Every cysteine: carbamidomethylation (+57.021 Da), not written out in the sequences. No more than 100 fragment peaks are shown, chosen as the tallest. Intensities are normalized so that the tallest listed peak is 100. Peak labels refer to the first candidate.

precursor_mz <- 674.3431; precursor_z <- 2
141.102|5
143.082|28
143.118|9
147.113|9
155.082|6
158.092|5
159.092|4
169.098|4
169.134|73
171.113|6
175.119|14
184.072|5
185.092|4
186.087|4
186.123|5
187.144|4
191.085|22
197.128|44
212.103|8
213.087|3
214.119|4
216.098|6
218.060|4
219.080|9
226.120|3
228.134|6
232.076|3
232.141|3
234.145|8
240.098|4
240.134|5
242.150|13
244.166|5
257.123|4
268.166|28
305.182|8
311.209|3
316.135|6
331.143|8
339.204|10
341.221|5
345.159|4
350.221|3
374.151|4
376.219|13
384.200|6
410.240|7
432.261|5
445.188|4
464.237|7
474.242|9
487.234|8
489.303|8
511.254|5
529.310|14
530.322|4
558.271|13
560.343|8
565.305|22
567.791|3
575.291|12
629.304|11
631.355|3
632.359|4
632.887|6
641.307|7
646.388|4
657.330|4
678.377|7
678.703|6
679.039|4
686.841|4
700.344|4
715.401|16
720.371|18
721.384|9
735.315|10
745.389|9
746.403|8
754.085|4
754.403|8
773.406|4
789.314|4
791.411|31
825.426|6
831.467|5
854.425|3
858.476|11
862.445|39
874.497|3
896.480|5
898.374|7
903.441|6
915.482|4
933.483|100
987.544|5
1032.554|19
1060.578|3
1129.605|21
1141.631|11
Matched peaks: y1 +K = 147.11, y2 +S = 234.15, y3 +A = 305.18, y4 +A = 376.22, y5 +L = 489.30, y6 +A = 560.34, y7 +C = 720.37, y8 +A = 791.41, y9 +A = 862.45, y10 +A = 933.48, y11 +V = 1032.55, y12 +P = 1129.61, y12++ = 565.31, b2 +SM = 219.08, b3 +P = 316.14, y8-H2O = 773.41, a2 = 191.09, internal AAA = 214.12, internal VAA = 242.15, internal PVA = 268.17, internal PVAA = 339.20, internal CAL = 345.16, internal AAAC = 374.15, internal PVAAA = 410.24
Likeliest peptide: SMPVAAACALAASK (firm)
Mods: only the fixed ones
Elemental formula: C56H98N16O18S2
Calculated mass: 1346.6686 Da
Explained intensity: 41%
Bonds covered: 12 of 13
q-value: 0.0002
Measured neutral mass: 1346.672 Da
Order not fixed by the main ion series: S1-M2

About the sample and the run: Species of origin: Arabidopsis thaliana. Recorded for this sample: strain: Columbia-0; material: germinating seeds; genotype: wild type; extract: total protein, chloroform/methanol precipitation, tryptic digest. Protease: trypsin. MS2 spectra: HCD, acquired on Q Exactive HF.